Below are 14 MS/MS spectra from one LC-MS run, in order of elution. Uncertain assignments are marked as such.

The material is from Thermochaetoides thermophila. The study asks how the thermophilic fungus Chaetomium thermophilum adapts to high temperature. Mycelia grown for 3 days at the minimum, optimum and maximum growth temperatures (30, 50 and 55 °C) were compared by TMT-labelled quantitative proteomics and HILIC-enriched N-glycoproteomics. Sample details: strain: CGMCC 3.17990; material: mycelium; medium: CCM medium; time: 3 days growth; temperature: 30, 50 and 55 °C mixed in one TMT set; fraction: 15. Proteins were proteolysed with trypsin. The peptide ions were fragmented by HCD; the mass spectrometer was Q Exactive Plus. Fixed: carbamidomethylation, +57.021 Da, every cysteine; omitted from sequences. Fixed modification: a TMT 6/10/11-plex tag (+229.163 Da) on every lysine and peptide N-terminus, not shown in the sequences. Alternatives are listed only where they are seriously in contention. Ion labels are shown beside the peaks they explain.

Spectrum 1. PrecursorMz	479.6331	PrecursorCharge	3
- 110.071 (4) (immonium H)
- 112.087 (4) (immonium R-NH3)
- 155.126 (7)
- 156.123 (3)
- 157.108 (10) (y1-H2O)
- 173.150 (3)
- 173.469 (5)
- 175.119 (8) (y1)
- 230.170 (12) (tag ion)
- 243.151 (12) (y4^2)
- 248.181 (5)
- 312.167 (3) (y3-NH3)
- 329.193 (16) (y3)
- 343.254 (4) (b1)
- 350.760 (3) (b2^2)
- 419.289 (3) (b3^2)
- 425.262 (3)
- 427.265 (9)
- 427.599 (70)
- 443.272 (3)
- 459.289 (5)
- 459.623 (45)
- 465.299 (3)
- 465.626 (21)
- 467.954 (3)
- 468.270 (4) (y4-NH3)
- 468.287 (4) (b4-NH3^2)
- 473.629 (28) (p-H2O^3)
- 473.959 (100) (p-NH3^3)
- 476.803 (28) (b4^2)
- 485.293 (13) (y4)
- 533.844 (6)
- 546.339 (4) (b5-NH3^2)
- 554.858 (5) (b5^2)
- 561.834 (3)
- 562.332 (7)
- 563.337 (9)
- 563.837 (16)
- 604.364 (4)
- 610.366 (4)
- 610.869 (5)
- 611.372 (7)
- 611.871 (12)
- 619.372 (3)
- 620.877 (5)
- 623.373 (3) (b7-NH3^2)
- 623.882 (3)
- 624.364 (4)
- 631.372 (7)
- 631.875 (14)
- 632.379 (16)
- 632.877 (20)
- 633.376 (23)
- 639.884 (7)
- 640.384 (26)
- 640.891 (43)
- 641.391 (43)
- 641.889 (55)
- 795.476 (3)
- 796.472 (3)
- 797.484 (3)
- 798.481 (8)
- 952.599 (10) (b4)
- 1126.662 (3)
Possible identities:
#1 LKHDRPGR [0.99]

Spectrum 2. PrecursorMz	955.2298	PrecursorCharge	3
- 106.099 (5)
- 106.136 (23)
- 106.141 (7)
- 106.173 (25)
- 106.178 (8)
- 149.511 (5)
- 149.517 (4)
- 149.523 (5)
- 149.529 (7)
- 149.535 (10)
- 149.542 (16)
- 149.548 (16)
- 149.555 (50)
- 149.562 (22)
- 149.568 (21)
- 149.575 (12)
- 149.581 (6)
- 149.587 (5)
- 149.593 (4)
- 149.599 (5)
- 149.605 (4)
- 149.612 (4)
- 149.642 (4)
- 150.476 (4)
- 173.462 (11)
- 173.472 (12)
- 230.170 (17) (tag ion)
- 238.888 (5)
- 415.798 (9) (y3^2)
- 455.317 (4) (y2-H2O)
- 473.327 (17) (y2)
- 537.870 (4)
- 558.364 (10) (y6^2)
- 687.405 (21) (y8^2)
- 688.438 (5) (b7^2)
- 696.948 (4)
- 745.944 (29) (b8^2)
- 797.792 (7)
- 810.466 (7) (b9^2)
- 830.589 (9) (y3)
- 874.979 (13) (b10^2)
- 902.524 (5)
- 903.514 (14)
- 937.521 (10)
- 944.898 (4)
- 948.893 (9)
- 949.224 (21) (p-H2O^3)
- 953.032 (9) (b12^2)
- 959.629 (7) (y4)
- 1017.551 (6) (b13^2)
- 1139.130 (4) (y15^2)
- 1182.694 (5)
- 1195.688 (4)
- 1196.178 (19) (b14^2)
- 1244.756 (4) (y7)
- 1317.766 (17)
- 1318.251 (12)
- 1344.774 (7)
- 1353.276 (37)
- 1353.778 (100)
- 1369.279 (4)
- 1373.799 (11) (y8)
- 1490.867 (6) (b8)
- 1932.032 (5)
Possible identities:
#1 KKEGSASDEEGVEKPK [0.99]

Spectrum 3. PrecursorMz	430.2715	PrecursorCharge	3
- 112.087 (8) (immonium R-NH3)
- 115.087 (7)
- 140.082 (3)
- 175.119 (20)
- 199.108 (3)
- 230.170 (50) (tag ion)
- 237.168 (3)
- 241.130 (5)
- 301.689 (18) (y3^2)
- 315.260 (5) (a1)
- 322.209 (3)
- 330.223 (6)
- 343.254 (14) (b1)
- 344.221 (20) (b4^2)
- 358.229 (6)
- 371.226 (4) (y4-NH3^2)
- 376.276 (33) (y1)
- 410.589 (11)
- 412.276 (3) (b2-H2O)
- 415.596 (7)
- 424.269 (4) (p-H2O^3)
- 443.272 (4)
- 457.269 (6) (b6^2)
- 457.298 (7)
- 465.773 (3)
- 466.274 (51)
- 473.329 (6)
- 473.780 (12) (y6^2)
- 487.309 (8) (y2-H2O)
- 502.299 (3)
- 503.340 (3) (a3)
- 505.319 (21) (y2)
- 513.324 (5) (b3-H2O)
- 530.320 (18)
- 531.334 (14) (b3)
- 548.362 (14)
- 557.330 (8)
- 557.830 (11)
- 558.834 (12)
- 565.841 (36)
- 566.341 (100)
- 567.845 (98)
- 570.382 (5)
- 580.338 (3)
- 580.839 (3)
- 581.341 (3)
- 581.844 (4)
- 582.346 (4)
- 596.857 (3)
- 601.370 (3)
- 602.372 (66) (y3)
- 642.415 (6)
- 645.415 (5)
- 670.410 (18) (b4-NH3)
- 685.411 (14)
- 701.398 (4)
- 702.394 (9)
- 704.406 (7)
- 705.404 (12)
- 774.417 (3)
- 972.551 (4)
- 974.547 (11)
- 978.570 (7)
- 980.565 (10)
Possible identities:
#1 LSTRPEK [0.95]

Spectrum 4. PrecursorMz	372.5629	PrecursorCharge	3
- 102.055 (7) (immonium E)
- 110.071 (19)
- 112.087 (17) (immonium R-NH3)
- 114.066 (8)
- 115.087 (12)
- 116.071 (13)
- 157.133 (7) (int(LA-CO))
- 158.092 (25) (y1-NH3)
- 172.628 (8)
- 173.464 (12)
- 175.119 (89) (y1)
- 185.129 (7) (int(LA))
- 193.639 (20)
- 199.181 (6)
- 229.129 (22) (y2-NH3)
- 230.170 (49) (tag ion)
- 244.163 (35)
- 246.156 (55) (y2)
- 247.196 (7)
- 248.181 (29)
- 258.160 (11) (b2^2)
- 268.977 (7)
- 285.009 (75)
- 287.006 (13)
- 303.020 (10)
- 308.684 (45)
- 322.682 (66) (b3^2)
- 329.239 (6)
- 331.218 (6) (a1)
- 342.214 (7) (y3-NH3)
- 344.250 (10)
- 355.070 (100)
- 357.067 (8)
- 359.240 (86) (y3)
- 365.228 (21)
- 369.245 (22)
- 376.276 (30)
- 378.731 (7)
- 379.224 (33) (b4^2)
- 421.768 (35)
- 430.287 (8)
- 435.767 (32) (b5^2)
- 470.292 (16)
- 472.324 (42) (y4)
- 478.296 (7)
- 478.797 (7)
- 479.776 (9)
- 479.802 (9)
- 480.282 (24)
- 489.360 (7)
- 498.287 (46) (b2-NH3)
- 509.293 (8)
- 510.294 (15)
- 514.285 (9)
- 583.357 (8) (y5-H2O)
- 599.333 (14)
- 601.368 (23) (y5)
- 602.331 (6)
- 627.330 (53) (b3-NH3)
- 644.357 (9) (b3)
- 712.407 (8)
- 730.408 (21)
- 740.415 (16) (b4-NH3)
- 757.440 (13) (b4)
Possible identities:
#1 EREILAR [0.55]
#2 REEILAR [0.40]

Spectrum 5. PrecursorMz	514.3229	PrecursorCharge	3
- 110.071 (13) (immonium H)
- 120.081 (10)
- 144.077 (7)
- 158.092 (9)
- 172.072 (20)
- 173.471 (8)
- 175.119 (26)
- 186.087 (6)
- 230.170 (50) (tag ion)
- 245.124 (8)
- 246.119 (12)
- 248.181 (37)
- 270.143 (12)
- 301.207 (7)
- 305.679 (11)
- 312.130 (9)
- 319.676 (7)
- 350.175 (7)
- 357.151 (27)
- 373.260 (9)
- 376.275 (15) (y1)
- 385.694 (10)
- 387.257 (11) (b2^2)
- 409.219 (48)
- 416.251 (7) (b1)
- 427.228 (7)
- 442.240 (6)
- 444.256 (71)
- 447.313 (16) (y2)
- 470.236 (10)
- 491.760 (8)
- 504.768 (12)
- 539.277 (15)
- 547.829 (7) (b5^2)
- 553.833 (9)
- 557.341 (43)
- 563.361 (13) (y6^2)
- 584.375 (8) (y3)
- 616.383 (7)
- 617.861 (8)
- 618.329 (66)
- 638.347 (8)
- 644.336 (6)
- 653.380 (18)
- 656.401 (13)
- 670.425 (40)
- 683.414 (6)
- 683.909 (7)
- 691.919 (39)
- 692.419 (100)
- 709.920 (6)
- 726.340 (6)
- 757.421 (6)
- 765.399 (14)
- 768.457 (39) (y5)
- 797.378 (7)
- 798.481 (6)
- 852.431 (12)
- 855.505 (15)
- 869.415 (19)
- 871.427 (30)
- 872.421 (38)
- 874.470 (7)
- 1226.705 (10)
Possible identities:
#1 WKPSHAK [0.90]

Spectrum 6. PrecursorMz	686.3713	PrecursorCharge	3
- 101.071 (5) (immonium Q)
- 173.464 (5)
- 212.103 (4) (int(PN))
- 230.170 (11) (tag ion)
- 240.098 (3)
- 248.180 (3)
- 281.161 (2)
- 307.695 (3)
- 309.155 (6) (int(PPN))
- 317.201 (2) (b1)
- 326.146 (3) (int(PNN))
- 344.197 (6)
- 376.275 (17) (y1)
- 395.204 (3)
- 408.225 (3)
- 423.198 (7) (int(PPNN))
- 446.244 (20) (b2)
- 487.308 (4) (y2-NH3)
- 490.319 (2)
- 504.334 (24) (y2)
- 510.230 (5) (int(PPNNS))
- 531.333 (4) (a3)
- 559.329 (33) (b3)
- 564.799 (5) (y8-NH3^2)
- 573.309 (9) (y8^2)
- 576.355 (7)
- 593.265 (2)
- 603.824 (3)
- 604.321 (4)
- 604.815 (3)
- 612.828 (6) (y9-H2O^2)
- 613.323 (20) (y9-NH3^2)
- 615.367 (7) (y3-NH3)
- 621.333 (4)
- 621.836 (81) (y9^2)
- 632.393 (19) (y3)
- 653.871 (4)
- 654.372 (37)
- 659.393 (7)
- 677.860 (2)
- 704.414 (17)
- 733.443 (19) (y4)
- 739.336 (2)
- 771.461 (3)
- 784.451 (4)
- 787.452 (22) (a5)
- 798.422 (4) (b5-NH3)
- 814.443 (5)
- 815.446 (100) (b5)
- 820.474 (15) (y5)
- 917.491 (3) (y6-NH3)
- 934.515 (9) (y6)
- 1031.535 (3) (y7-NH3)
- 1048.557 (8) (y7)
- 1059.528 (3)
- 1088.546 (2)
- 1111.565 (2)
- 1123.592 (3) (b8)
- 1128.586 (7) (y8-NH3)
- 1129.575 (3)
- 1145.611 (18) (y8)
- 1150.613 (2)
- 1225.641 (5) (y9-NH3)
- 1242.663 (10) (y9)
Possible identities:
#1 SELQQPPNNSTQQK [0.99]

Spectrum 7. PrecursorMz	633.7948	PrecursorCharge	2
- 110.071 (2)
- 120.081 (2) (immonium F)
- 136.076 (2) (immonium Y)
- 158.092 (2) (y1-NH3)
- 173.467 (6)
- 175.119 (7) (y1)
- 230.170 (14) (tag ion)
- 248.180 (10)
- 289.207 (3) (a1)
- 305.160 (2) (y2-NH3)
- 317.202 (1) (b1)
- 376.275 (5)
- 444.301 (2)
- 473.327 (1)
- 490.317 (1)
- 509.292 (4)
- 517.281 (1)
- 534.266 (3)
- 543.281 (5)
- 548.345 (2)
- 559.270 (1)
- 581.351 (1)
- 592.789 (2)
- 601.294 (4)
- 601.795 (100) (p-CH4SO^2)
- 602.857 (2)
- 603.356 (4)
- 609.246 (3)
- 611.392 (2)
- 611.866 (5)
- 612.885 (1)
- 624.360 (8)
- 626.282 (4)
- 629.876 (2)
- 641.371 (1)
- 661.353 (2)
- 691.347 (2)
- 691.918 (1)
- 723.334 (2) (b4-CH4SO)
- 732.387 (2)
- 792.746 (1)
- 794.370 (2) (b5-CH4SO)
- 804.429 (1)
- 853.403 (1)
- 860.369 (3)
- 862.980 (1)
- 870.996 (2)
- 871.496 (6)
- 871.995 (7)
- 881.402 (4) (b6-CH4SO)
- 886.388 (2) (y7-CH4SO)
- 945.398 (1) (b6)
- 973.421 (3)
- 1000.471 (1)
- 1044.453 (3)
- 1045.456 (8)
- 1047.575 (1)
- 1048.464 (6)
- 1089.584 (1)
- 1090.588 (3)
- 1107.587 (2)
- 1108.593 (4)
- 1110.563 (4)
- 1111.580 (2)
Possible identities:
#1 SM(+15.99)YCASFR [0.90]

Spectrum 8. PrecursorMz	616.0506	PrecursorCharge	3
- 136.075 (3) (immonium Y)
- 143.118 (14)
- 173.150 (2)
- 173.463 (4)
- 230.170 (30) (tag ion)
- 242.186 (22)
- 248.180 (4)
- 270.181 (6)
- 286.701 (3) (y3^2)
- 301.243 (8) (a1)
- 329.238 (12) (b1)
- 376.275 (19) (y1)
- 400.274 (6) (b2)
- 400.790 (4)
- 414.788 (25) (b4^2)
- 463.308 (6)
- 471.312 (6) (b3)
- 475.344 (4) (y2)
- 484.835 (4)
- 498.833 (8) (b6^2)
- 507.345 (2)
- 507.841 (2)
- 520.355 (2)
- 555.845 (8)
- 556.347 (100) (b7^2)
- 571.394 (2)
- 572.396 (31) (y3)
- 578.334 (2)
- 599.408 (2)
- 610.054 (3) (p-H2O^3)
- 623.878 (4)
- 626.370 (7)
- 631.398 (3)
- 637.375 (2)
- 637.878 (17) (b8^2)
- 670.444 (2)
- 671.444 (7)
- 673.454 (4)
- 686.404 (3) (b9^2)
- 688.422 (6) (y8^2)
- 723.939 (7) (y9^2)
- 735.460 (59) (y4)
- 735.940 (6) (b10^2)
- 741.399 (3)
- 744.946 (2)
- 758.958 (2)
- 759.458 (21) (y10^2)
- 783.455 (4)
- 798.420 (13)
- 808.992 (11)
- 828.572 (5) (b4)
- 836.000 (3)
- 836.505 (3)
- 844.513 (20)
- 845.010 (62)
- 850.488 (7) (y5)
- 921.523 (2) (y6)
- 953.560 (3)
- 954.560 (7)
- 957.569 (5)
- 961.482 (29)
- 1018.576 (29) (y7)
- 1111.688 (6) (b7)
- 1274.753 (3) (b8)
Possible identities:
#1 VAAKPADYPVK [0.99]

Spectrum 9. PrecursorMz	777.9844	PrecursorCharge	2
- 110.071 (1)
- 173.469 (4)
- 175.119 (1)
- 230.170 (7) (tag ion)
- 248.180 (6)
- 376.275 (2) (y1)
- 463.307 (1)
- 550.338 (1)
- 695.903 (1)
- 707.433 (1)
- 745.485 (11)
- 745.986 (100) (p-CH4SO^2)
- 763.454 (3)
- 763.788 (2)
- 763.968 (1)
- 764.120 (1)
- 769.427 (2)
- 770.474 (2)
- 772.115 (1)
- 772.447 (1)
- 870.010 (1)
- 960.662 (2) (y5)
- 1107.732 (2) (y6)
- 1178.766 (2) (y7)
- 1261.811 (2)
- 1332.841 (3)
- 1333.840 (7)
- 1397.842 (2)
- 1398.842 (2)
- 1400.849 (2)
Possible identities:
#1 M(+15.99)AFGGLKK [0.90]

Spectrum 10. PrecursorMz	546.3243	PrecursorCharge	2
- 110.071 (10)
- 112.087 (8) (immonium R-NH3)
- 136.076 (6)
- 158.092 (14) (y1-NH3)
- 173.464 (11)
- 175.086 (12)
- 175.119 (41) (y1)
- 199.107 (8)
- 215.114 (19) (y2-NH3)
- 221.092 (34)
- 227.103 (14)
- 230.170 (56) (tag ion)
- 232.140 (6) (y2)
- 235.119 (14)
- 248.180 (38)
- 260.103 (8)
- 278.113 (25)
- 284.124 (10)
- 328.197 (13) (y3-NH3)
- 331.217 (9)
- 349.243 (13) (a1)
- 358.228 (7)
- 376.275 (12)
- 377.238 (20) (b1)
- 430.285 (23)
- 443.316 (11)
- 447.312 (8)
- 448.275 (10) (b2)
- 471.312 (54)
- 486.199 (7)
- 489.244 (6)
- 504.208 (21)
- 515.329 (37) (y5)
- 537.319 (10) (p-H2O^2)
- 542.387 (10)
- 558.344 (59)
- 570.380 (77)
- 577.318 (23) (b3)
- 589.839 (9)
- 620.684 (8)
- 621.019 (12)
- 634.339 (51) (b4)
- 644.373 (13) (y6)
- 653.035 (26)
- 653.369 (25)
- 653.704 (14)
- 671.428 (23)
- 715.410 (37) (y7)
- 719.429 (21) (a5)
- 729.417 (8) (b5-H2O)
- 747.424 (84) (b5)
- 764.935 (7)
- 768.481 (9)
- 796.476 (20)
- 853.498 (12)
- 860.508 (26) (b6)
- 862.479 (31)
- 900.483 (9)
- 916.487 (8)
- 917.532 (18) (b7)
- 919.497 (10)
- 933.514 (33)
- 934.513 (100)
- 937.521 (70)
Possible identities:
#1 FAEGLLGR [0.99]

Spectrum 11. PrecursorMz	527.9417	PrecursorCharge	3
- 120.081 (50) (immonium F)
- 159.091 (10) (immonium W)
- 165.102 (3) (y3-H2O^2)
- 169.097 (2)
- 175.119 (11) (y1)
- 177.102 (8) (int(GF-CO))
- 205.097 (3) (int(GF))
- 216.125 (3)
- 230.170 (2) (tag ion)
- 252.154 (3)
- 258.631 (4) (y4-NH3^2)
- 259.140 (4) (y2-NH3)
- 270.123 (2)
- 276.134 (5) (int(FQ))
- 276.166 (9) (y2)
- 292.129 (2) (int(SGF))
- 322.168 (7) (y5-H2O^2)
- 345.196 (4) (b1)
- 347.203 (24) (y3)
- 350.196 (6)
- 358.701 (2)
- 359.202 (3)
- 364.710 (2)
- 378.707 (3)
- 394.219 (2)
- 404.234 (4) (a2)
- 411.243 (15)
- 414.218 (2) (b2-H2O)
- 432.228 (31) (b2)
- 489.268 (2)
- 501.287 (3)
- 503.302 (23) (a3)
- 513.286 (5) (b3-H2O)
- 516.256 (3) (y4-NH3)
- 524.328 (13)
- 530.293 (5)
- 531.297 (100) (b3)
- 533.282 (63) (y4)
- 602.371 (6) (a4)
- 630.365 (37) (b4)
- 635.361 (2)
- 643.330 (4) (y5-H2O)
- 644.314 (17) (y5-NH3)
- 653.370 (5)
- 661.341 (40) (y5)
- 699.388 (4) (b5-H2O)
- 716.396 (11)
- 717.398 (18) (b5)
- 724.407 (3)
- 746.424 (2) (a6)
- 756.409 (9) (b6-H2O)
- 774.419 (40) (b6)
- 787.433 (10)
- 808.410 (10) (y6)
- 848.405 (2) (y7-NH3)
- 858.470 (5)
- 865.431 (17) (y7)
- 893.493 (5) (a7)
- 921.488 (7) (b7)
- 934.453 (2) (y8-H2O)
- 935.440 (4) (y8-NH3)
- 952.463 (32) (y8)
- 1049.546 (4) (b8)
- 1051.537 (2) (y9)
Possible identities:
#1 DSVVSGFQWATR [0.90]

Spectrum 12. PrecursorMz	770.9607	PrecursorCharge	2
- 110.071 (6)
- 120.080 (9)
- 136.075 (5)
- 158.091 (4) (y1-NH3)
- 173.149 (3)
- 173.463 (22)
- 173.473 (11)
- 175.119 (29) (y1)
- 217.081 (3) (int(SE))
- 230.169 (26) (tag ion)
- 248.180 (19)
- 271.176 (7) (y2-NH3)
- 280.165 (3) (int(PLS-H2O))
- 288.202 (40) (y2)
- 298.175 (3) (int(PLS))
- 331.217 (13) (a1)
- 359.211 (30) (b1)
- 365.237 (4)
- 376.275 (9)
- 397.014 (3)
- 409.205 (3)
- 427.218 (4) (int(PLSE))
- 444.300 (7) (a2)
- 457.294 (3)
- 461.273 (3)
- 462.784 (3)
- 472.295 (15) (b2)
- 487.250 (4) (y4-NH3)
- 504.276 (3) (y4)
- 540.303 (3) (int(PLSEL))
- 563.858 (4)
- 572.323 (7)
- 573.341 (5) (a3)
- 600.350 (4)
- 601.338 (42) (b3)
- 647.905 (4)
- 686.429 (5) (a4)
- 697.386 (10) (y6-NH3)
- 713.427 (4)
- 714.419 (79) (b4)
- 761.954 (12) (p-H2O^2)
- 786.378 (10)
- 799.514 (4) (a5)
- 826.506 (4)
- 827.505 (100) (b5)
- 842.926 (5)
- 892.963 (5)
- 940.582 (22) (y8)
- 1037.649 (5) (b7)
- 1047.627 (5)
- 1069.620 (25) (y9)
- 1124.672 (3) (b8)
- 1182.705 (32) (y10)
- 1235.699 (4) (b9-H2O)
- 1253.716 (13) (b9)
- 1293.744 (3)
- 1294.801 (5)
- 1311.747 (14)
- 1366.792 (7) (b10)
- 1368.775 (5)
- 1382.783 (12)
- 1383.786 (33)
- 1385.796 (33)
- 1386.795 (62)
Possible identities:
#1 ELEIIPLSELR [0.99]

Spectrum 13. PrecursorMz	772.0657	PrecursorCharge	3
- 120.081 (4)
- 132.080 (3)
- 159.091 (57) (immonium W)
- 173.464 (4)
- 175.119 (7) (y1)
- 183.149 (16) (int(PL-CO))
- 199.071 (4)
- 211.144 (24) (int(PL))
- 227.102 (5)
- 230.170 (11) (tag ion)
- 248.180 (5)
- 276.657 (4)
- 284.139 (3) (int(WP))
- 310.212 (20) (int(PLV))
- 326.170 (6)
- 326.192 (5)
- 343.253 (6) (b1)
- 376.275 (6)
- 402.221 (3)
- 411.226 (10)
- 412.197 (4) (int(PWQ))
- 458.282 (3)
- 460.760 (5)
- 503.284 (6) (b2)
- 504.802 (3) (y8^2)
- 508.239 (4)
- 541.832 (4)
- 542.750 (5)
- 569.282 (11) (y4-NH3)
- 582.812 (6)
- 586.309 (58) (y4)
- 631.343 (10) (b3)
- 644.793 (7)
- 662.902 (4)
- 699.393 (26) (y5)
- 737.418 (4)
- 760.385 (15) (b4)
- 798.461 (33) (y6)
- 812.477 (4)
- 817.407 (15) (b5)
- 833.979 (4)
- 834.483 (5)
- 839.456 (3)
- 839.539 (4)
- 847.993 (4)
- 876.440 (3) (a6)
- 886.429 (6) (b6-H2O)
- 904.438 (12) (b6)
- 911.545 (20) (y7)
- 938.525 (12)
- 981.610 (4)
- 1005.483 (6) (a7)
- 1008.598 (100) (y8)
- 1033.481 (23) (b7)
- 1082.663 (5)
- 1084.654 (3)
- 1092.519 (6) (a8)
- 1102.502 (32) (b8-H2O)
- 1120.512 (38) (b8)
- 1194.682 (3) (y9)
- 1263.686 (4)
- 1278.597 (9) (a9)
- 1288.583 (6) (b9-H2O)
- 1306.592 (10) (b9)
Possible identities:
#1 LCQEGSESWPLVIPWQR [0.99]

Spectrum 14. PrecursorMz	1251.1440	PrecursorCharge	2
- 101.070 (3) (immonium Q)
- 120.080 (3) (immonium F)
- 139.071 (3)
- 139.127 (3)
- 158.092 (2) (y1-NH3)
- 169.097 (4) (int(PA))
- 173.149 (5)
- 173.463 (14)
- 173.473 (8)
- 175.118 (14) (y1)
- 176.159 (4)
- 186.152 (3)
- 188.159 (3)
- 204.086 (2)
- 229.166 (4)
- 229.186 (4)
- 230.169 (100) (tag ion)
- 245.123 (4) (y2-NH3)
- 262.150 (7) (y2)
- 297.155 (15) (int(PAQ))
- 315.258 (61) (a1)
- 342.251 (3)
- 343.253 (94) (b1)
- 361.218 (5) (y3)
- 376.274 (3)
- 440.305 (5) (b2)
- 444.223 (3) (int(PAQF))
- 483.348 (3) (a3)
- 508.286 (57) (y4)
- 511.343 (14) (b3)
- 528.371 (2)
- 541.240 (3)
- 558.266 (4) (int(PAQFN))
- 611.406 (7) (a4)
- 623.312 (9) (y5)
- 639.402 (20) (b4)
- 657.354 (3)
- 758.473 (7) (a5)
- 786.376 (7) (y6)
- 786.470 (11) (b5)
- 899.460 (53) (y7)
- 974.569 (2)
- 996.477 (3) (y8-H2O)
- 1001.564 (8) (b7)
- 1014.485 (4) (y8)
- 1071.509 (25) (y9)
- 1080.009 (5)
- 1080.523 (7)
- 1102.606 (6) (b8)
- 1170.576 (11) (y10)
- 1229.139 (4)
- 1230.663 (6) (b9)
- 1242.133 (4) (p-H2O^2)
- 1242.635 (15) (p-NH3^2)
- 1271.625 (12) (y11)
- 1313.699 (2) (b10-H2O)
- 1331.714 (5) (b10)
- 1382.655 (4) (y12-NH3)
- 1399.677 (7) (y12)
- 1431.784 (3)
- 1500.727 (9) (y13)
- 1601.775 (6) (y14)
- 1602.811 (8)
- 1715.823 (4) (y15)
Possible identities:
#1 LPAQFNTTQTVGDLYDFVSR [0.99]